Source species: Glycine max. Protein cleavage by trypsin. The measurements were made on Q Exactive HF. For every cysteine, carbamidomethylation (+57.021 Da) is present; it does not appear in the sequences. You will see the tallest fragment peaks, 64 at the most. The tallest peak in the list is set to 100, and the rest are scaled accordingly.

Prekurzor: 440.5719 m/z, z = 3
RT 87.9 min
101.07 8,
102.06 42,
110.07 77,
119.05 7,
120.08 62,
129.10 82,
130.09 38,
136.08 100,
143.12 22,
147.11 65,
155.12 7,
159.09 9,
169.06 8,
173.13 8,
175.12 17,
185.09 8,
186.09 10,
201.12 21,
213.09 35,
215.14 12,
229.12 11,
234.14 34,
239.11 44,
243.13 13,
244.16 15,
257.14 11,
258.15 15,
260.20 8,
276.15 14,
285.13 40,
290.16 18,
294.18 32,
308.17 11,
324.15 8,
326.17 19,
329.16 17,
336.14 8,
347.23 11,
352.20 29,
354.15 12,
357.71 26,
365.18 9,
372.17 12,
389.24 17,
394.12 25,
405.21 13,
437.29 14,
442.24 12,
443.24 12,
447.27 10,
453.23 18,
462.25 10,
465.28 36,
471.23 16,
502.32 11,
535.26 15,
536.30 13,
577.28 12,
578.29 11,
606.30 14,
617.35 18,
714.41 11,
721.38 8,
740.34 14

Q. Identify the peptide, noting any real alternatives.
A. {"KWYGAPDILEK": 0.99}

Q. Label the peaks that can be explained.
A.
ion	m/z
Y immonium	136.08
y1-H2O	129.10
y1	147.11
E immonium	102.06
y1-NH3	130.09
y6²⁺	357.71
int(PDI)	326.17
y5	617.35
y3	389.24
b4	535.26
y2-H2O	258.15
b5	606.30
y2	276.15
y4	502.32
b10-H2O²⁺	578.29
W immonium	159.09
Probably mixed in: HTLIIYDDLSK (3+), giving y2 234.14, b2 239.11, y3 347.23, b3 352.20, y4 462.25, b4 465.28, y5 577.28, y6 740.34